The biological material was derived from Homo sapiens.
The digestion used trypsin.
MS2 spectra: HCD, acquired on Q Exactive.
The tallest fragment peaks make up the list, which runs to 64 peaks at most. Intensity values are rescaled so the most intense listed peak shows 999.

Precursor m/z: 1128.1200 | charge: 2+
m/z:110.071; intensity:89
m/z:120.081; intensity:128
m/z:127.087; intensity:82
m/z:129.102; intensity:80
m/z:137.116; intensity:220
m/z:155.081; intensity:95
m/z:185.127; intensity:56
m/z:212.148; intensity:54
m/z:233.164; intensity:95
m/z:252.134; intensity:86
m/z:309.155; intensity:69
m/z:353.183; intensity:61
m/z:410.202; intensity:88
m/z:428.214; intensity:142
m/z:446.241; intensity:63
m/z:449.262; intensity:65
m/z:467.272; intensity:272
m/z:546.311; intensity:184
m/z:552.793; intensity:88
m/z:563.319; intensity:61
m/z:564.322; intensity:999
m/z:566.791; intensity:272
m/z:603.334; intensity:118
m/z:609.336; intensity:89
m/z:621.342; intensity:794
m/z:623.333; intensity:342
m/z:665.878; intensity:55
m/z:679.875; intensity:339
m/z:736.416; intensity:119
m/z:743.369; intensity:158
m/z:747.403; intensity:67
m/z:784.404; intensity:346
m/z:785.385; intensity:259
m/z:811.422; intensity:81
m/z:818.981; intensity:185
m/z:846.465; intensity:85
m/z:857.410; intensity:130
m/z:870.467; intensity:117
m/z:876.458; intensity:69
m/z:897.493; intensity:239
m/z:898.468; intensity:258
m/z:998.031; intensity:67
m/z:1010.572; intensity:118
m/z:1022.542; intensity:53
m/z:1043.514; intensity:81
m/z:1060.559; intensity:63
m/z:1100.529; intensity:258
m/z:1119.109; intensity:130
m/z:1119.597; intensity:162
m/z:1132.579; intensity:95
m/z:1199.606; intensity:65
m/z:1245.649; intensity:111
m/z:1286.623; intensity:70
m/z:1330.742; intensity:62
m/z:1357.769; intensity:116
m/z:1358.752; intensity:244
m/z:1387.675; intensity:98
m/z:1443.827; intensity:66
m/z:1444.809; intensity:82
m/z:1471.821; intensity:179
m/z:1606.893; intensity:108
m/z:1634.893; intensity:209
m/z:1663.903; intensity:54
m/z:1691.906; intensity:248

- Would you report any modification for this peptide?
  Yes, it is modified: a heavy SILAC label on R6 and a heavy SILAC label on K20.

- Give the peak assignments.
  y(6) (564.322), y(7) (621.342), y(8) (784.404), b(10)(2+) (623.333), b(11)(2+) (679.875), y(5) (467.272), b(6) (785.385), b(7) (898.468), b(14) (1691.906), b(11) (1358.752), y(9) (897.493), y(1)-H2O (137.116), b(13) (1634.893), y(15)(2+) (818.981), y(6)-H2O (546.311), b(12) (1471.821), prec-NH3(2+) (1119.597), prec-H2O(2+) (1119.109), Imm-F (120.081), b(12)(2+) (736.416), y(10) (1010.572), y(7)-H2O (603.334), a(7) (870.467), y(13) (1357.769), b(10) (1245.649), a(13) (1606.893), b(9) (1132.579), a(2) (233.164), int(GP) (155.081), Imm-H (110.071), int(PPGTG) (410.202), int(GPP) (252.134), b(14)(2+) (846.465), int(GP-CO) (127.087), int(GPPG) (309.155), y(18)(2+) (998.031), a(12) (1443.827), y(5)-H2O (449.262), a(11) (1330.742), int(PPGT) (353.183), y(2) (212.148), b(18)(2+) (1022.542)

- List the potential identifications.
  FINEDR[Label:13C(6)15N(4)]LPHLLLYGPPGTGK[Label:13C(6)15N(2)]
Assignment confidence: high, 99%

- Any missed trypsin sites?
  No site was missed.

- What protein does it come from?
  Replication factor C subunit 5 (RFC5, P40937), residues 47 to 66.

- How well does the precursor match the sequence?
  By calculation the m/z is 1128.1187, which means an error of +1.1 ppm.